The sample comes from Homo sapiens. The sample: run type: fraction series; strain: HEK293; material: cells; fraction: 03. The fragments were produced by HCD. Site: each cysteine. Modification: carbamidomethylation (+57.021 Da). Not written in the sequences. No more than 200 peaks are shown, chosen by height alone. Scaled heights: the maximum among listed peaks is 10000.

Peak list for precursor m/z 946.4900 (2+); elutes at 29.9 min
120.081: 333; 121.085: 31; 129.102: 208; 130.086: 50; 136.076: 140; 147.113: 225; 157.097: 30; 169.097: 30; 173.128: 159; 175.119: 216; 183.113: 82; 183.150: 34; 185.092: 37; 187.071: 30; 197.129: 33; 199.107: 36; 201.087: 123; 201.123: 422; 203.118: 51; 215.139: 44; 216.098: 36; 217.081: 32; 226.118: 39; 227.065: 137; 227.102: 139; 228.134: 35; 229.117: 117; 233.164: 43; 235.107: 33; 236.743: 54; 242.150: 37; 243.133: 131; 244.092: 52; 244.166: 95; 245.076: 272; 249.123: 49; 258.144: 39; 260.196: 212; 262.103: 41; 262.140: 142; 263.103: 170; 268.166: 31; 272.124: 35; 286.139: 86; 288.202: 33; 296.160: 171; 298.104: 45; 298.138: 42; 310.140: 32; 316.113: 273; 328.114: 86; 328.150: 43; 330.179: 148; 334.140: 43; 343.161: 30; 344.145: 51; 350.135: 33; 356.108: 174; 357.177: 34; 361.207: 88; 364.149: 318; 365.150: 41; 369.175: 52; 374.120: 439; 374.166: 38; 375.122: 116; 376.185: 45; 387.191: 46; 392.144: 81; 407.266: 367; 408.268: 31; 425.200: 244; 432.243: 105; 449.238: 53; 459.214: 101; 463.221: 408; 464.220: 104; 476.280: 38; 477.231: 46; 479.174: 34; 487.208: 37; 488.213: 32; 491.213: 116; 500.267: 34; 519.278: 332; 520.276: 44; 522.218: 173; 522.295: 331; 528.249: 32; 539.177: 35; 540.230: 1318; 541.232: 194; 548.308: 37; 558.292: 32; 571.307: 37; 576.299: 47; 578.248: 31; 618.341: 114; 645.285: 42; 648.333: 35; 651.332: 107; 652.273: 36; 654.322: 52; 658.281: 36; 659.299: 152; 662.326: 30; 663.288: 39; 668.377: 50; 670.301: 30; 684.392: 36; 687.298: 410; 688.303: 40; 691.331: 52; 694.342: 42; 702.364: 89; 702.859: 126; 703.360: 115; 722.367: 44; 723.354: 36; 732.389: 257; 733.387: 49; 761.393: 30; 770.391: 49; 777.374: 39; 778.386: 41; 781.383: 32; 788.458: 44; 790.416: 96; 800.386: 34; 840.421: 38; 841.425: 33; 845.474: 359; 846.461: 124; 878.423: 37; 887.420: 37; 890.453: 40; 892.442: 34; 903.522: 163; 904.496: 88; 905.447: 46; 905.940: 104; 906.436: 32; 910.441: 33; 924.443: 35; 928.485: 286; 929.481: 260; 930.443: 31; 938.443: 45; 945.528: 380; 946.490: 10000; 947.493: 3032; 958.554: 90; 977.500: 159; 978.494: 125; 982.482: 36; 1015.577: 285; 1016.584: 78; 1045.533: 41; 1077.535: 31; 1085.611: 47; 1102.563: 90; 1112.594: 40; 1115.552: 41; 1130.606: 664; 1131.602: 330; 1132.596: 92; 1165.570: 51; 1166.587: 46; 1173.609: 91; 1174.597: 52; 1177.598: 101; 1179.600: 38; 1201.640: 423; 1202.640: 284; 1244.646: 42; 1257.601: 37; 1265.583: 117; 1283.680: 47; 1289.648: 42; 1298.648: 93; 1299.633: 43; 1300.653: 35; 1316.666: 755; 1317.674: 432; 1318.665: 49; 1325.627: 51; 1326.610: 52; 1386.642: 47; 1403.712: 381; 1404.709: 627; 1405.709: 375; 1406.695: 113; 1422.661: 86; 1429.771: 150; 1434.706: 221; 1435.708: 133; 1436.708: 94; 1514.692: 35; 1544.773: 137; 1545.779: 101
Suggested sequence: VTFDIDAN(+0.98)GILNVSAVDK (firm, 99%)
PTMs: deamidation on N8
Explained intensity: 51%
Backbone bonds with an ion: 16 of 17
Species: Homo sapiens
Measured neutral mass: 1890.965 Da
Residues the ladder does not order: V1-T2
Interpreted peaks: y_1 147.113, y_2 262.140, y_3 361.207, y_4 432.243, y_5 519.278, y_6 618.341, y_7 732.389, y_8 845.474, y_9 958.554, y_10 1015.577, y_11 1130.606, y_12 1201.640, y_13 1316.666, y_14 1429.771, y_15 1544.773, b_2 201.123, b_4 463.221, b_5 576.299, b_6 691.331, y_1-H2O 129.102, y_1-NH3 130.086, y_11-H2O 1112.594, y_13-H2O 1298.648, y_13-NH3 1299.633, b_2-H2O 183.113, b_3-H2O 330.179, b_5-H2O 558.292, b_12-NH3 1257.601, a_2 173.128, a_5 548.308, precursor(2+) 946.490, AN(+0.98)G internal 244.092, VSA internal 258.144, N(+0.98)GI internal 286.139, DID internal 344.145, AN(+0.98)GI internal 357.177, TFD internal 364.149, FDI internal 376.185, TFDI internal 477.231, FDID internal 491.213, immonium F 120.081, immonium F 13C 121.085, TFD internal 13C 365.150, b_4 13C 464.220, y_5 13C 520.276, y_7 13C 733.387, y_10 13C 1016.584, y_11 13C 1131.602, y_11 13C2 1132.596, y_12 13C 1202.640, y_13 13C 1317.674, y_15 13C 1545.779